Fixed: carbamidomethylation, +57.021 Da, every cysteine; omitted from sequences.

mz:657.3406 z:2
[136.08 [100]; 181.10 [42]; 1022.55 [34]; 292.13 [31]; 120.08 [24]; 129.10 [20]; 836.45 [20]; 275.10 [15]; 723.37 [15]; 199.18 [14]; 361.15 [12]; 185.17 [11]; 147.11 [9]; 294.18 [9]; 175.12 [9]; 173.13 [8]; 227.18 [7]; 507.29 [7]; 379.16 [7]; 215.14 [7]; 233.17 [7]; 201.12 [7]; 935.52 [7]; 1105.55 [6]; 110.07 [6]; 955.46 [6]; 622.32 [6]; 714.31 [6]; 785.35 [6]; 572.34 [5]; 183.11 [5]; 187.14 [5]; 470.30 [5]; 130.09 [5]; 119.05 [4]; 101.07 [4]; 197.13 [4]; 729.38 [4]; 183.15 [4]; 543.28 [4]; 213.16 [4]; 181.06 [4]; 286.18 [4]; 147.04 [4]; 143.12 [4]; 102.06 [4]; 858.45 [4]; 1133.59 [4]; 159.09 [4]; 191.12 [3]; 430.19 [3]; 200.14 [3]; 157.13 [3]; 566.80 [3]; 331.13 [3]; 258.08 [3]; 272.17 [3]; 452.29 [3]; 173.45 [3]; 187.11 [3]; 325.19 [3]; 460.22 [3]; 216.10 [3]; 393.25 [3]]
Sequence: YQSVLTDNVFK (99%)
Modifications: none; Formula: C60H92N14O19; Precursor mass error: +0.3 ppm; Cleavages seen: 9 of 10; Observed mass: 1312.667 Da; Order taken from the database: Y1-Q2
Annotation:
mz,ion
101.07,imm(Q)
120.08,imm(F)
129.10,y1-H2O
130.09,y1-NH3
136.08,imm(Y)
147.11,y1
185.17,int(VL-CO)
187.11,int(SV)
187.14,int(LT-CO)
197.13,int(LT-H2O)
213.16,int(VL)
215.14,int(LT)
216.10,int(QS)
275.10,b2-NH3
292.13,b2
294.18,y2
331.13,int(TDN)
361.15,b3-H2O
379.16,b3
393.25,y3
430.19,int(TDNV)
460.22,b4-H2O
507.29,y4
566.80,y10-H2O 2+
622.32,y5
723.37,y6
836.45,y7
935.52,y8
1022.55,y9
1133.59,y10-NH3

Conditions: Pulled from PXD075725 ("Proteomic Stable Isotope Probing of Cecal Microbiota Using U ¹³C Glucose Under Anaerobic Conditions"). The sample was digested using trypsin. Instrument and fragmentation method: Orbitrap Fusion Lumos, HCD.